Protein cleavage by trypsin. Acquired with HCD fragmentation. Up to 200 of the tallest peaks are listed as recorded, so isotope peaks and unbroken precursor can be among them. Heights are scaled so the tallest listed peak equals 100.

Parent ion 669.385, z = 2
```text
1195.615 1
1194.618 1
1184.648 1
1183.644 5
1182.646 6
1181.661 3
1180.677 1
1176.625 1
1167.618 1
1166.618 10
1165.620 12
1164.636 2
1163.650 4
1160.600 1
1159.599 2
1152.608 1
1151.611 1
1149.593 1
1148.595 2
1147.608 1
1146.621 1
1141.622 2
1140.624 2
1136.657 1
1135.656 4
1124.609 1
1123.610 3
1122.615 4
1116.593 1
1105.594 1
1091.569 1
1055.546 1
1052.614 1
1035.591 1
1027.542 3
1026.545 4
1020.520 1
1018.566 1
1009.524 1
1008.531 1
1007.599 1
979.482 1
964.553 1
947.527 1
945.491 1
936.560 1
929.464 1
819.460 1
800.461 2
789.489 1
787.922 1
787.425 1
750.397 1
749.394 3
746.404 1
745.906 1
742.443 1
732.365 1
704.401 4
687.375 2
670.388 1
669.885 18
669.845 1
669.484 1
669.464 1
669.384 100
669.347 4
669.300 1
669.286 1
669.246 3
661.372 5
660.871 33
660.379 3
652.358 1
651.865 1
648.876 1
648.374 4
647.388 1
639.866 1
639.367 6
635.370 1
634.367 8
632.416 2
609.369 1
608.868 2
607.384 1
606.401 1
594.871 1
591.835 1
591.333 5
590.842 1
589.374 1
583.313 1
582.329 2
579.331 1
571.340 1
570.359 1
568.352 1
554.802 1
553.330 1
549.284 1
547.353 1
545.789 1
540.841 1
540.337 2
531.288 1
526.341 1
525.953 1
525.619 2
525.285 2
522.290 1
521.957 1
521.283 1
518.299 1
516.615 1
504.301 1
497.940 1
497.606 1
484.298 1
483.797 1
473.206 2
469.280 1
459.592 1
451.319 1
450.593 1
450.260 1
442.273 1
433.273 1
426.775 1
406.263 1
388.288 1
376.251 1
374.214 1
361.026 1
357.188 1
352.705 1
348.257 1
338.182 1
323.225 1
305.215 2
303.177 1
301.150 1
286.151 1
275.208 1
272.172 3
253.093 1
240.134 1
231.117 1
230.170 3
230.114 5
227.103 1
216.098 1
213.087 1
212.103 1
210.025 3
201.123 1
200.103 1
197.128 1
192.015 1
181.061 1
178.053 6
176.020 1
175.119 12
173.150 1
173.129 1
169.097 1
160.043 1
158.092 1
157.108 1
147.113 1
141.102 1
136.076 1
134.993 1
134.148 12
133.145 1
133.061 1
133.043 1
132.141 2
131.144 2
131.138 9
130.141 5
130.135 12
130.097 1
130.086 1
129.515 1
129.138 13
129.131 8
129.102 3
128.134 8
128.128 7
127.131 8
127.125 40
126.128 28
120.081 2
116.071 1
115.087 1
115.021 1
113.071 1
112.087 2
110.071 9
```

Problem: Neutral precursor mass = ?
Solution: 1336.755 Da [(m/z − 1.00728) × 2].

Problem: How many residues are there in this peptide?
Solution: It contains 9 residues.

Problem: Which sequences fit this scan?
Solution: [TMTpro]-AGRDIFAQR (confidence 99%)

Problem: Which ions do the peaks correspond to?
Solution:
immonium R-17: 112.087
immonium F: 120.081
reporter: 126.128
reporter: 127.125
reporter: 127.131
reporter: 128.128
reporter: 128.134
reporter: 129.131
reporter: 129.138
reporter: 130.135
reporter: 130.141
reporter: 131.138
reporter: 131.144
reporter: 132.141
reporter: 133.145
reporter: 134.148
y1-18: 157.108
y1-17: 158.092
y1: 175.119
y2-17: 286.151
y2: 303.177
intact tag: 305.215
a1: 348.257
b4^2: 352.705
y3-17: 357.188
y3: 374.214
b1: 376.251
b2: 433.273
b7^2: 518.299
y4: 521.283
y4 isotope: 522.290
b8^2: 582.329
b3: 589.374
y5: 634.367
y5 isotope: 635.370
prec-18^2: 660.379
prec-17^2: 660.871
prec-17^2 isotope: 661.372
prec^2: 669.384
b4-17: 687.375
b4: 704.401
y6-17: 732.365
y6: 749.394
y6 isotope: 750.397
b5-17: 800.461
a6: 936.560
y8-17: 945.491
b6-17: 947.527
b6: 964.553
a7: 1007.599
b7-17: 1018.566
b7: 1035.591
a8: 1135.656
a8 isotope: 1136.657
b8-17: 1146.621
b8: 1163.650

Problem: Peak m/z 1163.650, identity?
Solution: It is b8 at m/z 1163.650: the first 8 residues (AGRDIFAQ), charge 1+.